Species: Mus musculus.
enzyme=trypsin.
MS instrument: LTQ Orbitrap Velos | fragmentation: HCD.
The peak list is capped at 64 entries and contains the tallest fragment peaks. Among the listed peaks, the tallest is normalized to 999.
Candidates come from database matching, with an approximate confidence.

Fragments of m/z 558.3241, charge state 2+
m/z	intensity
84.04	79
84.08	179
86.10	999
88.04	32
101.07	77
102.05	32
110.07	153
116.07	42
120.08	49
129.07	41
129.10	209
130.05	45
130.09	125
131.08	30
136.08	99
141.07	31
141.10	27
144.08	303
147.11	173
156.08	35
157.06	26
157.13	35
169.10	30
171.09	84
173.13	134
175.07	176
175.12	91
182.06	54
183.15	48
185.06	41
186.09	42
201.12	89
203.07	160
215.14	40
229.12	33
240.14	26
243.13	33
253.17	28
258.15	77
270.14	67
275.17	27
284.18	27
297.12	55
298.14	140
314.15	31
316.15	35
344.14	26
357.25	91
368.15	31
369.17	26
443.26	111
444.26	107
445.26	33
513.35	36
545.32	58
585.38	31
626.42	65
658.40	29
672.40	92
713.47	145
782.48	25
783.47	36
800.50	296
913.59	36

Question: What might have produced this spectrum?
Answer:
- DSLSSLRPIK	99%

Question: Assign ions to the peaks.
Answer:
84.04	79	?
84.08	179	imm. K-17
86.10	999	imm. L/I
88.04	32	a(1)
101.07	77	?
102.05	32	?
110.07	153	?
116.07	42	?
120.08	49	?
129.07	41	?
129.10	209	y(1)-18
130.05	45	?
130.09	125	y(1)-17
131.08	30	?
136.08	99	?
141.07	31	?
141.10	27	?
144.08	303	?
147.11	173	y(1)
156.08	35	?
157.06	26	?
157.13	35	?
169.10	30	?
171.09	84	?
173.13	134	internal SL-28
175.07	176	a(2)
175.12	91	?
182.06	54	?
183.15	48	?
185.06	41	b(2)-18
186.09	42	?
201.12	89	internal SL
203.07	160	b(2)
215.14	40	?
229.12	33	?
240.14	26	?
243.13	33	?
253.17	28	?
258.15	77	?
270.14	67	?
275.17	27	?
284.18	27	?
297.12	55	?
298.14	140	b(3)-18
314.15	31	?
316.15	35	b(3)
344.14	26	?
357.25	91	y(3)
368.15	31	?
369.17	26	?
443.26	111	?
444.26	107	internal SSLR
445.26	33	?
513.35	36	y(4)
545.32	58	?
585.38	31	?
626.42	65	?
658.40	29	?
672.40	92	?
713.47	145	y(6)
782.48	25	?
783.47	36	y(7)-17
800.50	296	y(7)
913.59	36	y(8)

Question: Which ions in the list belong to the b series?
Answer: b2 and b3.

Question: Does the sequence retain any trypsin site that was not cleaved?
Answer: No, none.

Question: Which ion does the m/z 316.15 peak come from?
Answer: What appears at m/z 316.15 is b(3), namely the first 3 residues (DSL), charge 1+.